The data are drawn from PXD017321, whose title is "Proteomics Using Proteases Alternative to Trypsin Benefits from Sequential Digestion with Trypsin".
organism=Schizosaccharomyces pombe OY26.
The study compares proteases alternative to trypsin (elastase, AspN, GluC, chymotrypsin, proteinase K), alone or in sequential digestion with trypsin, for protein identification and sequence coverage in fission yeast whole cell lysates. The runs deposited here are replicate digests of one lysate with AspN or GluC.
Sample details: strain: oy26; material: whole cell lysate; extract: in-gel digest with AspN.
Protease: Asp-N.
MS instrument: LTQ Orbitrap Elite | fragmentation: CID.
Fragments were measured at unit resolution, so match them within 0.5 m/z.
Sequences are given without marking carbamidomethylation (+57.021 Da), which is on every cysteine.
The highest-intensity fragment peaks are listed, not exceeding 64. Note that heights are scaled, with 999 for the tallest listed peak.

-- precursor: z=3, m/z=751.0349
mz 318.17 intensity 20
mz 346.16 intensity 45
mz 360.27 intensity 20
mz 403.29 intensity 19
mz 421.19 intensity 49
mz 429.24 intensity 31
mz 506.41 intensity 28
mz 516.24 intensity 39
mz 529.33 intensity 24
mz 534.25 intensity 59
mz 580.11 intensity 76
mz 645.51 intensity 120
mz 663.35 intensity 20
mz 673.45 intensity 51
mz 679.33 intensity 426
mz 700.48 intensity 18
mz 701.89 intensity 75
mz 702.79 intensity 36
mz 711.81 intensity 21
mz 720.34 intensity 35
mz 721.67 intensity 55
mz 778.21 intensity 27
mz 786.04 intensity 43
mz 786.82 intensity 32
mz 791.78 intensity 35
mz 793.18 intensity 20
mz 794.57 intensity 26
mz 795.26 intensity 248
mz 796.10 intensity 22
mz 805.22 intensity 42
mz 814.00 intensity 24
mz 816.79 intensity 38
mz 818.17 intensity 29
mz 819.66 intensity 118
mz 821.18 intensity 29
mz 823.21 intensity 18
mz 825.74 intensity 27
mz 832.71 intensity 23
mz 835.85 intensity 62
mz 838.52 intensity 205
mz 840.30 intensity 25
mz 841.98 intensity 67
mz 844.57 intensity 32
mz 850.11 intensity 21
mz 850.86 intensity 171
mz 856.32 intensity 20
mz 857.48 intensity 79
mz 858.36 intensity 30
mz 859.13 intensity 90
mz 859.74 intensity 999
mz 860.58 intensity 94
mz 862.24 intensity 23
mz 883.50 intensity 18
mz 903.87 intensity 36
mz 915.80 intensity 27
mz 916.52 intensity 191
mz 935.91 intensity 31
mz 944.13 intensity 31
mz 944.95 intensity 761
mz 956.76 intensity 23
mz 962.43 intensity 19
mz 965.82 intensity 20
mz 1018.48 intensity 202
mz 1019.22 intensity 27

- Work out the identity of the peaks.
  346.16 -> b3-H2O, 421.19 -> b4, 516.24 -> b5-H2O, 529.33 -> y10^2, 534.25 -> b5, 645.51 -> y12^2, 663.35 -> b6, 679.33 -> y19^3, 701.89 -> y13^2, 720.34 -> y7, 795.26 -> y15^2, 850.86 -> y16-H2O^2 or y16-NH3^2, 857.48 -> y8, 858.36 -> y8+i, 859.74 -> y16^2, 944.95 -> y18^2, 962.43 -> b9, 1018.48 -> y19^2

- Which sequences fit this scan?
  {"DTFGIEEGLMTTVHATTATQK": "99%"}

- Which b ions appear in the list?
  b4, b5, b6 and b9.

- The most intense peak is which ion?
  The ion at m/z 859.74 is y16^2, corresponding to the last 16 residues (EEGLMTTVHATTATQK), charge 2+.

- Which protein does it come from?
  Glyceraldehyde-3-phosphate dehydrogenase 2 (gpd3, O43026), residues 166 to 186 (other genes whose proteins hold it: 1).

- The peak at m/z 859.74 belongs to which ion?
  The peak at m/z 859.74 comes from y16^2, that is, the last 16 residues (EEGLMTTVHATTATQK), charge 2+.